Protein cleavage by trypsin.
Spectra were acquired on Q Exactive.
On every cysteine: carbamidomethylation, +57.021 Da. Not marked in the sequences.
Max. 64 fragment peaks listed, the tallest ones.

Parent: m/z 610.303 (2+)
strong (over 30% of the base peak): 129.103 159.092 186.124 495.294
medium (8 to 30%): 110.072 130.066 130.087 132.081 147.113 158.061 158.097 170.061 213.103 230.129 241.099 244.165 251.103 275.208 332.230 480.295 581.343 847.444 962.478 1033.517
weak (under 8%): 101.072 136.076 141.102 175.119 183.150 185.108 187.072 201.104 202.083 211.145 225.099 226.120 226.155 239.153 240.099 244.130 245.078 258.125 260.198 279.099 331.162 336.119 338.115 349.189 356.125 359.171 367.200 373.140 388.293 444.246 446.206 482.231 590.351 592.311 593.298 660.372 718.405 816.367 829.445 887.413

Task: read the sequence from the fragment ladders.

Precursor: m/z 610.303; charge: 2+; neutral mass: 1218.591 Da.

Reading the y ions from the C-terminus, with water plus a proton (19.018) as the start:
y1 147.113: +128.095 = K
y2 260.198: +113.085 = L/I
y3 388.293: +128.095 = K
y5 590.351: +202.058 = maybe A + M, or D + S; order not shown
y6 718.405: +128.054 = Q
y7 847.444: +129.039 = E
y8 962.478: +115.034 = D
y9 1033.517: +71.039 = A
Last y -> MH+ (whole peptide): 186.08 = W

Reading, N- to C-terminus: WADEQ{202.058}KLK (unresolved stretches are given as masses). Each L may be isoleucine.

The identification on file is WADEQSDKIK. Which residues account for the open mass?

SD weighs 202.059, for the gap of 202.058.
Calculated mass 1218.588 Da; observed 1218.591 Da.

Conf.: almost certain, 99%
Interpreted peaks:
| m/z | ion |
|---|---|
| 101.072 | immonium Q |
| 129.103 | y1-H2O |
| 130.087 | y1-NH3 |
| 147.113 | y1 |
| 159.092 | immonium W |
| 230.129 | a2 |
| 258.125 | b2 |
| 260.198 | y2 |
| 331.162 | internal-SDK |
| 388.293 | y3 |
| 444.246 | internal-SDKI |
| 590.351 | y5 |
| 718.405 | y6 |
| 829.445 | y7-H2O |
| 847.444 | y7 |
| 962.478 | y8 |
| 1033.517 | y9 |